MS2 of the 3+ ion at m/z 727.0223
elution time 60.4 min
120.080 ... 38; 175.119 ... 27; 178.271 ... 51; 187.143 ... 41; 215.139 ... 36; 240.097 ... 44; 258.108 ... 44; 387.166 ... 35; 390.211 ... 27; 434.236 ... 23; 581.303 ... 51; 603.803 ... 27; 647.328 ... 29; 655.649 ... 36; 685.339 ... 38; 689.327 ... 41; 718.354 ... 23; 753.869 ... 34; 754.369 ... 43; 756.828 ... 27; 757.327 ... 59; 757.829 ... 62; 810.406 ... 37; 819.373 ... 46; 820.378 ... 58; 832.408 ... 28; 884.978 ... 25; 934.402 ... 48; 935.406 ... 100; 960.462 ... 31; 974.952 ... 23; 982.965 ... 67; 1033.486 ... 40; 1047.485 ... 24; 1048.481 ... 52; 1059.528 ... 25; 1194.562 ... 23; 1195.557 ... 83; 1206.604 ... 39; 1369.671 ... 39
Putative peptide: ITSEELHYFVQNHFTSAR (99%)
PTMs: none
Elemental formula: C98H143N27O30
Calculated monoisotopic mass: 2178.0494 Da
Precursor error: -2.0 ppm
Share of listed intensity explained: 47%
Cleavages seen: 12 of 17
Species: Mus musculus
Measured neutral mass: 2178.045 Da
Order taken from the database: S3-L6, T15-A17
Annotated peaks:
120.080 ... 38 "immonium F"; 175.119 ... 27 "y1"; 178.271 ... 51 "n/a"; 187.143 ... 41 "a2"; 215.139 ... 36 "b2"; 240.097 ... 44 "n/a"; 258.108 ... 44 "n/a"; 387.166 ... 35 "n/a"; 390.211 ... 27 "n/a"; 434.236 ... 23 "y4"; 581.303 ... 51 "y5"; 603.803 ... 27 "y10²⁺"; 647.328 ... 29 "n/a"; 655.649 ... 36 "y16³⁺"; 685.339 ... 38 "y11²⁺"; 689.327 ... 41 "y17³⁺"; 718.354 ... 23 "y6"; 753.869 ... 34 "y12²⁺"; 754.369 ... 43 "y12²⁺ isotope"; 756.828 ... 27 "n/a"; 757.327 ... 59 "n/a"; 757.829 ... 62 "n/a"; 810.406 ... 37 "b7"; 819.373 ... 46 "n/a"; 820.378 ... 58 "n/a"; 832.408 ... 28 "y7"; 884.978 ... 25 "n/a"; 934.402 ... 48 "n/a"; 935.406 ... 100 "n/a"; 960.462 ... 31 "y8"; 974.952 ... 23 "n/a"; 982.965 ... 67 "y16²⁺"; 1033.486 ... 40 "y17²⁺"; 1047.485 ... 24 "n/a"; 1048.481 ... 52 "n/a"; 1059.528 ... 25 "y9"; 1194.562 ... 23 "n/a"; 1195.557 ... 83 "n/a"; 1206.604 ... 39 "y10"; 1369.671 ... 39 "y11"
Further peaks fit a co-eluting peptide: EQFLDGDAWTNR [z=2] - 258.108 [b2], 390.211 [y3], 647.328 [y5], 819.373 [y7], 934.402 [y8], 1047.485 [y9]

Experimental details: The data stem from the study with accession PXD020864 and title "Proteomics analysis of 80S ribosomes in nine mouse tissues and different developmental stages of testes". The sample derives from Mus musculus. enzyme=trypsin. Tandem mass spectra were obtained on Orbitrap Fusion Lumos by means of HCD fragmentation.